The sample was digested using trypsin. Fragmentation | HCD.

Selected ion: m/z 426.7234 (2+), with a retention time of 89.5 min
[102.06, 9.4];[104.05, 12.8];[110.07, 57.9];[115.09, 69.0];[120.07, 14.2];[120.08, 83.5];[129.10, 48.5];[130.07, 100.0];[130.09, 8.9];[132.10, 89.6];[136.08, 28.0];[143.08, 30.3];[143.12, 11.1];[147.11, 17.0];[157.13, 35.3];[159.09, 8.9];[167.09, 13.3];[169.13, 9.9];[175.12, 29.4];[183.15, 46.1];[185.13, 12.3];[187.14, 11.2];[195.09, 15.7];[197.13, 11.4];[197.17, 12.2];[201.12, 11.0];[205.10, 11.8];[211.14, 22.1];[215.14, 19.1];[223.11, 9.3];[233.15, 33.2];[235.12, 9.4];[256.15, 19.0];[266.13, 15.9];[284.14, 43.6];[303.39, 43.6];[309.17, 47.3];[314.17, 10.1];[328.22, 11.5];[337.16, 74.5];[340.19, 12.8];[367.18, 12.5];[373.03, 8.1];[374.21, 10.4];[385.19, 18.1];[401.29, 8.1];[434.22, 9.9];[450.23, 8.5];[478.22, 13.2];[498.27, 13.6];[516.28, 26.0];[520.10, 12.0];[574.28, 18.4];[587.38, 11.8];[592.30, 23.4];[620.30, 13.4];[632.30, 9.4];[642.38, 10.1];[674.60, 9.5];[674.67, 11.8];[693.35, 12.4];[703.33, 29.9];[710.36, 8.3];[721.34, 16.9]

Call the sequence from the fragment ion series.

With a charge of 2+, the precursor at m/z 426.7234 amounts to 851.432 Da as a neutral molecule.

From a start of water plus a proton (19.018), the y ions read from the C-terminal end:
y1 132.10: +113.08 = L/I
y2 233.15: +101.05 = T
y4 516.28: +283.13 = a mass that would fit P + W
y6 710.36: +194.08 = a mass that would fit G + H
From the final y ion to the full peptide (MH+): 142.08 = a mass that would fit A + A

b ladder as read from the N-terminus, with a proton (1.007) as the base:
b2 143.08: +142.07 = a mass that would fit A + A
b4 337.16: +194.08 = a mass that would fit G + H
b5 434.22: +97.06 = P
b6 620.30: +186.08 = W
b7 721.34: +101.04 = T
From: last b ion; to: whole peptide (MH+ - H2O); difference: 113.09 = L/I

The steps fix {142.07}{194.08}PWTL, where a mass stands for residues that they leave open. Any L could be I.

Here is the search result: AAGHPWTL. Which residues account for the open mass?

AA weighs 142.074, for the gap of 142.07.
GH weighs 194.080, for the gap of 194.08.
Peptide mass: 851.429 Da (calculated).

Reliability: strong
Identified fragments: 110.07 (immonium H), 115.09 (a2), 132.10 (y1), 143.08 (b2), 159.09 (immonium W), 215.14 (y2-H2O), 233.15 (y2), 266.13 (internal-AGH), 309.17 (a4), 337.16 (b4), 367.18 (internal-PWT-H2O), 385.19 (internal-PWT), 434.22 (b5), 478.22 (internal-GHPW), 498.27 (y4-H2O), 516.28 (y4), 592.30 (a6), 620.30 (b6), 693.35 (a7), 703.33 (b7-H2O), 710.36 (y6), 721.34 (b7)